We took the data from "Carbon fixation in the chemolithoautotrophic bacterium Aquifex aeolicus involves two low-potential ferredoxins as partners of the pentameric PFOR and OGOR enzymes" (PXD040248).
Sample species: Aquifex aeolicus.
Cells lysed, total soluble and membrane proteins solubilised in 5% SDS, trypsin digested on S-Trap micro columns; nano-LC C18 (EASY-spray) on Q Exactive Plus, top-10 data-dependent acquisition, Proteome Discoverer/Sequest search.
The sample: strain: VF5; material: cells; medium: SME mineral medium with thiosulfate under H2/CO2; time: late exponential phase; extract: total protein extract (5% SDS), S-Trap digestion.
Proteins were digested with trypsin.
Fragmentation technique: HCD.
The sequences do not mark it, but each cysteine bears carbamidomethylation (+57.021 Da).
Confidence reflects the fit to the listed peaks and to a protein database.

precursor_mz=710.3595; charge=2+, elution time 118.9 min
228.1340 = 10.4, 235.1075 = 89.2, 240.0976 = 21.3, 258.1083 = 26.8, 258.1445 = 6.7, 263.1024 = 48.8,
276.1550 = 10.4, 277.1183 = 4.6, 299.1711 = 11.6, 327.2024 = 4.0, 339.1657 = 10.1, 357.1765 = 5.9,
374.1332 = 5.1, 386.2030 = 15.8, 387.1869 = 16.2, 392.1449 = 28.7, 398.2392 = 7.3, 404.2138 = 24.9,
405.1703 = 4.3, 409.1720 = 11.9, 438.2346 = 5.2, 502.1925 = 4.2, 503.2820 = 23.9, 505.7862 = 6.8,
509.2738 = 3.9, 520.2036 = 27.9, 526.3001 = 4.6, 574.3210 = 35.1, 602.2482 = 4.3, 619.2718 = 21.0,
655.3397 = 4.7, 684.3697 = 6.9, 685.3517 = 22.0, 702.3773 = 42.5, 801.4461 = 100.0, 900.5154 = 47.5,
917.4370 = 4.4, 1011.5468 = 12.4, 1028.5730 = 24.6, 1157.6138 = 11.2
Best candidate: DFEQVVQAVQEK
Certainty: 99%
Modifications: none | Calculated mass: 1418.7042 Da | Precursor neutral mass: 1418.704 Da | Stretches of unproven order: D1-F2, E11-K12
Annotated peaks: 228.1340 [QV internal]; 235.1075 [a2]; 240.0976 [EQ-H2O internal]; 258.1083 [EQ internal]; 258.1445 [y2-H2O]; 263.1024 [b2]; 276.1550 [y2]; 277.1183 [FE internal]; 299.1711 [VQA internal]; 327.2024 [QVV internal]; 339.1657 [EQV-H2O internal]; 357.1765 [EQV internal]; 374.1332 [b3-H2O]; 386.2030 [y3-H2O]; 387.1869 [y3-NH3]; 392.1449 [b3]; 398.2392 [VVQA internal]; 404.2138 [y3]; 502.1925 [b4-H2O]; 503.2820 [y4]; 505.7862 [y9-H2O²⁺]; 520.2036 [b4]; 574.3210 [y5]; 602.2482 [b5-NH3]; 619.2718 [b5]; 684.3697 [y6-H2O]; 685.3517 [y6-NH3]; 702.3773 [y6]; 801.4461 [y7]; 900.5154 [y8]; 917.4370 [b8]; 1011.5468 [y9-NH3]; 1028.5730 [y9]; 1157.6138 [y10]